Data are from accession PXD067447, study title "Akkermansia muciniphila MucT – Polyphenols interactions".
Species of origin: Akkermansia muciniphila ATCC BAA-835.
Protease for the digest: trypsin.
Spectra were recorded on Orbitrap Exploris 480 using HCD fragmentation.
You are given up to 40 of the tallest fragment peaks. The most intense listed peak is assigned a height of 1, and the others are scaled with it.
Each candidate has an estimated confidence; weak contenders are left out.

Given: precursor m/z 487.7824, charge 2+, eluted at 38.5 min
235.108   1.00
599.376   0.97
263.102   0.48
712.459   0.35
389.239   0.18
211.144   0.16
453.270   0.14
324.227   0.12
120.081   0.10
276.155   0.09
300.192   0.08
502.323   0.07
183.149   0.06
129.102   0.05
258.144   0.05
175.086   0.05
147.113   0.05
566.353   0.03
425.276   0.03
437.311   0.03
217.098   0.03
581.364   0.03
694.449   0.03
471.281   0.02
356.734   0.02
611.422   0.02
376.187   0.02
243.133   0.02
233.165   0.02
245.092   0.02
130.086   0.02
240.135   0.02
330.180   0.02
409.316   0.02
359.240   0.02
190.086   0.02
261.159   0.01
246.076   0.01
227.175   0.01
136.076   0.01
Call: DFLPLLEK (confidence 0.99)
Mods: none | Chemical formula: C47H75N9O13 | Calculated mass: 973.5484 Da | Error: +1.9 ppm | Cleavages seen: 6 of 7 | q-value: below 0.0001 | Protein: Chaperonin GroEL (groEL, B2UKV8) | Protein positions: 231-238 | Protein's organism: Akkermansia muciniphila | Order not fixed by the main ion series: D1-F2
Assignments: imm(F) = 120.081 | y(1)-18 = 129.102 | y(1)-17 = 130.086 | y(1) = 147.113 | int LP-28 = 183.149 | int LP = 211.144 | int LL = 227.175 | int FL-28 = 233.165 | a(2) = 235.108 | int LE = 243.133 | b(2)-18 = 245.092 | y(2)-18 = 258.144 | int FL = 261.159 | b(2) = 263.102 | y(2) = 276.155 | y(5)^2 = 300.192 | int LPL = 324.227 | y(6)^2 = 356.734 | b(3) = 376.187 | y(3) = 389.239 | int LPLL = 437.311 | int PLLE = 453.270 | y(4) = 502.323 | y(5)-18 = 581.364 | y(5) = 599.376 | y(6)-18 = 694.449 | y(6) = 712.459